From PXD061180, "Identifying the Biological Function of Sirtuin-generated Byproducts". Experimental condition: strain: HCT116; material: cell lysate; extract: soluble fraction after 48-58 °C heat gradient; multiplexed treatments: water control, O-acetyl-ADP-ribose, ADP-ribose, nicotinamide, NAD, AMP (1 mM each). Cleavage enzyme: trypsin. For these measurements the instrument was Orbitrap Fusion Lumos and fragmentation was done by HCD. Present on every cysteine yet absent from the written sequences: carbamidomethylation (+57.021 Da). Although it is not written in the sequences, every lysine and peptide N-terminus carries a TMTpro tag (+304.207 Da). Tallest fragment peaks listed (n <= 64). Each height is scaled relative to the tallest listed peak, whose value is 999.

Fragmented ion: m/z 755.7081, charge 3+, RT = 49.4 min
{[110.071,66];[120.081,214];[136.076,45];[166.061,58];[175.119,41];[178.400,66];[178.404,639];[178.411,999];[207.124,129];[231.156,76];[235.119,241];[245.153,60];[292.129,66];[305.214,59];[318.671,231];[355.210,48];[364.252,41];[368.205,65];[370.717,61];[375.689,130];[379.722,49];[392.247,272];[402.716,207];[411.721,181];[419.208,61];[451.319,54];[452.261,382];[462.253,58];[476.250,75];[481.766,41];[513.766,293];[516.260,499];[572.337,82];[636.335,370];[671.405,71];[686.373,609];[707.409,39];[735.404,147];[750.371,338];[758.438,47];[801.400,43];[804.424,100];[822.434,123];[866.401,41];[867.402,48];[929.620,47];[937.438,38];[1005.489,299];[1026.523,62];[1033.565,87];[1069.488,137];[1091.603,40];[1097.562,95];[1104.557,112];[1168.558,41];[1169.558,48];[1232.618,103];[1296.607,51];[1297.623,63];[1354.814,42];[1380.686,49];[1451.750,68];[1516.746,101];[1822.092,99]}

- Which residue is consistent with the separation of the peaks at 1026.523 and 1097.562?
  The peaks are 71.039 apart, matching alanine (A) with residue mass 71.037.

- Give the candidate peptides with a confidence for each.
  SPM(+15.99)VSFGAVGFDPHPPM(+15.99)R
Posterior probability: 0.99

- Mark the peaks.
  imm H at 110.07 | imm F at 120.08 | y1+ at 175.12 | SFG internal at 292.13 | intact tag at 305.21 | y3-CH4SO+ at 355.21 | a1+ at 364.25 | y6++ at 375.69 | b1+ at 392.25 | y3+ at 419.21 | y4-CH4SO+ at 452.26 | y4+ at 516.26 | b3-CH4SO+ at 572.34 | b3+ at 636.34 | b4-CH4SO+ at 671.41 | y6-CH4SO+ at 686.37 | a4+ at 707.41 | b4+ at 735.40 | y6+ at 750.37 | b5-CH4SO+ at 758.44 | y7-CH4SO+ at 801.40 | b5-H2O+ at 804.42 | b5+ at 822.43 | y17++ at 937.44 | y9-CH4SO+ at 1005.49 | b7+ at 1026.52 | b8-CH4SO+ at 1033.57 | y9+ at 1069.49 | b8+ at 1097.56 | y10-CH4SO+ at 1104.56 | y10+ at 1168.56 | y10+ 13C at 1169.56 | y12-CH4SO+ at 1232.62 | y12+ at 1296.61 | b12-CH4SO+ at 1451.75